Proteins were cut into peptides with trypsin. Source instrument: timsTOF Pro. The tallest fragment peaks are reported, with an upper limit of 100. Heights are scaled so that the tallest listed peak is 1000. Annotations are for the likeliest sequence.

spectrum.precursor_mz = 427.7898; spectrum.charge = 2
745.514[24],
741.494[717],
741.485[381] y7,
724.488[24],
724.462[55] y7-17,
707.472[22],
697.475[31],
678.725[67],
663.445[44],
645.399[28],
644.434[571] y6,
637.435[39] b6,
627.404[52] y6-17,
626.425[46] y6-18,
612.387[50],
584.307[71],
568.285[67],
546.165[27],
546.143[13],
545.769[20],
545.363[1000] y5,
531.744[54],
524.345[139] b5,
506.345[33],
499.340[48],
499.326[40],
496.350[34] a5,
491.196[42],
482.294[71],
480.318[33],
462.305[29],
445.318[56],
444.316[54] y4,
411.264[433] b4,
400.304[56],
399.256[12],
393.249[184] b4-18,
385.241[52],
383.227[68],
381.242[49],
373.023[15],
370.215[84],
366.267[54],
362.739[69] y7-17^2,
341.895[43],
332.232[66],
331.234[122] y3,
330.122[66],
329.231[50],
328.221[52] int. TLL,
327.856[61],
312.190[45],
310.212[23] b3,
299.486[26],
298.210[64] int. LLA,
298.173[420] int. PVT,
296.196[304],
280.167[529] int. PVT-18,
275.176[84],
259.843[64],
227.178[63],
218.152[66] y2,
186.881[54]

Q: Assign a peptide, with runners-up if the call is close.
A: LPVTLLAK [secure]

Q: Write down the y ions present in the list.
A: y2, y3, y4, y5, y6 and y7.

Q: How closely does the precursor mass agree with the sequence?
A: By calculation the m/z is 427.7891, which means an error of +1.6 ppm.

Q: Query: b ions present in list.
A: b3, b4, b5 and b6.